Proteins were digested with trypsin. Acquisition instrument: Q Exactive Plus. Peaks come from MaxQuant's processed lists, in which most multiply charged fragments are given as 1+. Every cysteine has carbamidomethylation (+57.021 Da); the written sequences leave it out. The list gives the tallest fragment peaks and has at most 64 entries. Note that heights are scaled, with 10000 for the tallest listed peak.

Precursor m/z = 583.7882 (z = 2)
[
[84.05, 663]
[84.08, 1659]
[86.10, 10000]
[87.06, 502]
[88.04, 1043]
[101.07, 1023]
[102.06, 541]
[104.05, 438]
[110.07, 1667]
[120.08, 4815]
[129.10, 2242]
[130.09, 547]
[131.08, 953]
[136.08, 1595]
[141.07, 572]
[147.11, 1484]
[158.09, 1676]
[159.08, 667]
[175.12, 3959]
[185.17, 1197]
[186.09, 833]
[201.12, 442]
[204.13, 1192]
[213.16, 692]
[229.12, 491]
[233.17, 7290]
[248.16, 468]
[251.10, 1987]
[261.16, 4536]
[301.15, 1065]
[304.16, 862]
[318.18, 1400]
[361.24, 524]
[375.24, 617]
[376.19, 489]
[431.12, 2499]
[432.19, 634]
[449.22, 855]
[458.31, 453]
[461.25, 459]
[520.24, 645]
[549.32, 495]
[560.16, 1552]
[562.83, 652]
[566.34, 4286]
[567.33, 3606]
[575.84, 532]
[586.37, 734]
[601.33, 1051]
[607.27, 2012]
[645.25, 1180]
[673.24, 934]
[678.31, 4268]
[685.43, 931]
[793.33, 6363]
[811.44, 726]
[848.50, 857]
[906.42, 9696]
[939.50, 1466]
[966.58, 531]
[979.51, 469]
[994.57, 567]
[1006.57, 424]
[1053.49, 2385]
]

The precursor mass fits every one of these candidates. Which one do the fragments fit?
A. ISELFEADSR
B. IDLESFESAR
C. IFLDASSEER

C: IFLDASSEER.

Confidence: firm
Peaks accounted for:
84.05 immonium E-H2O
86.10 immonium L/I
88.04 immonium D
102.06 immonium E
120.08 immonium F
131.08 int. AS-CO
141.07 int. AS-H2O
158.09 y1-NH3
159.08 int. AS
175.12 y1
201.12 int. LD-CO
229.12 int. LD
233.17 a2
261.16 b2
304.16 y2
376.19 int. FLD
520.24 y4
607.27 y5
678.31 y6
793.33 y7
906.42 y8
1053.49 y9